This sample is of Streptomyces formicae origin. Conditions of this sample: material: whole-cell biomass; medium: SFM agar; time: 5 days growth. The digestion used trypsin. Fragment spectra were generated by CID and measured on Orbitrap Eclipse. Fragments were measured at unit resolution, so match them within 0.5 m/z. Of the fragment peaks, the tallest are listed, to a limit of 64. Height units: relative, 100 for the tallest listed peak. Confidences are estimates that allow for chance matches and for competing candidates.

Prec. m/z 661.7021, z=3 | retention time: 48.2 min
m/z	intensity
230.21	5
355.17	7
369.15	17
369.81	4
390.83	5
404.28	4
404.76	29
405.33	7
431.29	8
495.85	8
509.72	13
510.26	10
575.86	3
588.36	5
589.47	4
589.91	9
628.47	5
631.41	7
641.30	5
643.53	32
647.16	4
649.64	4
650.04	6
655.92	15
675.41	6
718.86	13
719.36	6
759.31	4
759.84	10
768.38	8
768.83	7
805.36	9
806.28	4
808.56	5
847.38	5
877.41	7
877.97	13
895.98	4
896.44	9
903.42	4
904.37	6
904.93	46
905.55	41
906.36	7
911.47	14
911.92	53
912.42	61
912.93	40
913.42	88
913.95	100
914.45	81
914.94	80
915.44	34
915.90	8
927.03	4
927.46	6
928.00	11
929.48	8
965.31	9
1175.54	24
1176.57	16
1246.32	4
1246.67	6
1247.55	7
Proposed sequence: [TMTpro]-K[TMTpro]APLC[Carbamidomethyl]GNSVGTDR
ID confidence: 0.99
Lower-ranked matches: none
Theoretical neutral mass: 1982.0864 Da
Mass error: -1.0 ppm
Explained intensity: 29%
Backbone bonds with an ion: 9 of 12
From protein: Oligoribonuclease (orn, A0ABY3WUG0)
Organism: Streptomyces formicae
Residues whose order the peaks leave open: G6-N7, G10-D12
Annotated peaks: b1^2 369.15 | b2^2 404.76 | y4-NH3 431.29 | b4^2 509.72 | y11^2 588.36 | b5^2 589.91 | parent-H2O^3 655.92 | b7^2 675.41 | b8^2 718.86 | b9-H2O^2 or b9-NH3^2 759.84 | b9^2 768.38 | y8 805.36 | y8 13C 806.28 | b2 808.56 | b12-NH3^2 or b12-H2O^2 896.44 | b12^2 904.93 | b3 905.55 | b3 13C 906.36 | y9 965.31 | y11 1175.54 | y11 13C 1176.57 | y12 1246.67